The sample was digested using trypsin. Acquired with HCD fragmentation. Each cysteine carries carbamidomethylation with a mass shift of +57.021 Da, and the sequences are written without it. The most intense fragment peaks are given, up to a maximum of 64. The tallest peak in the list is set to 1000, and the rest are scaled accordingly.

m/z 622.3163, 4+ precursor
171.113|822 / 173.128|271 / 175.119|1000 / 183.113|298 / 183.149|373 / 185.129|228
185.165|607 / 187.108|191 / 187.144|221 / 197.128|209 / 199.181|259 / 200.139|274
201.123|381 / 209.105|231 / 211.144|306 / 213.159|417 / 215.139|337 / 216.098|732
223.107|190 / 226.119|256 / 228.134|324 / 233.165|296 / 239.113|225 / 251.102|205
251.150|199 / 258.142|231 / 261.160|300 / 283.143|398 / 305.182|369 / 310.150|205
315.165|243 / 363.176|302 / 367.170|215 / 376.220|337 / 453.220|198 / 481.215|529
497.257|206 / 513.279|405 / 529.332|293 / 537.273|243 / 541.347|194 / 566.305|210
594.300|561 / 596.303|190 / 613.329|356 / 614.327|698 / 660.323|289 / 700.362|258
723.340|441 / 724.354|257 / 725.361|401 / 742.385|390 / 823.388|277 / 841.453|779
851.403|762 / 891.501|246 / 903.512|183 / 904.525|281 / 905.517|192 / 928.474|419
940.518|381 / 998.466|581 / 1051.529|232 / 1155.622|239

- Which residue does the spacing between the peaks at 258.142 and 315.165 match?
  The interval measures 57.023 and matches glycine (G), residue mass 57.021.

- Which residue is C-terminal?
  Lysine [K].

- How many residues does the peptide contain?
  The peptide is 23 residues long.

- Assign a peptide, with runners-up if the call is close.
  AVSGAQHIEQFYSQVVQTHASAK - 0.99

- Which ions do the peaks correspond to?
  171.113 → b_2
200.139 → y_2-H2O
201.123 → y_2-NH3
216.098 → SGA internal
258.142 → b_3
305.182 → y_3
310.150 → THA internal
315.165 → b_4
367.170 → QTH internal
376.220 → y_4
513.279 → y_5
614.327 → y_6
725.361 → y_7-NH3
742.385 → y_7
841.453 → y_8
940.518 → y_9
1155.622 → y_11

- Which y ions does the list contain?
  y3, y4, y5, y6, y7, y8, y9 and y11.

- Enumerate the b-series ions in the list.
  b2, b3 and b4.

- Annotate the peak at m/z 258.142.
  The ion at m/z 258.142 is b_3, corresponding to the first 3 residues (AVS), charge 1+.

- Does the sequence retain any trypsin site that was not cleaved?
  None were missed.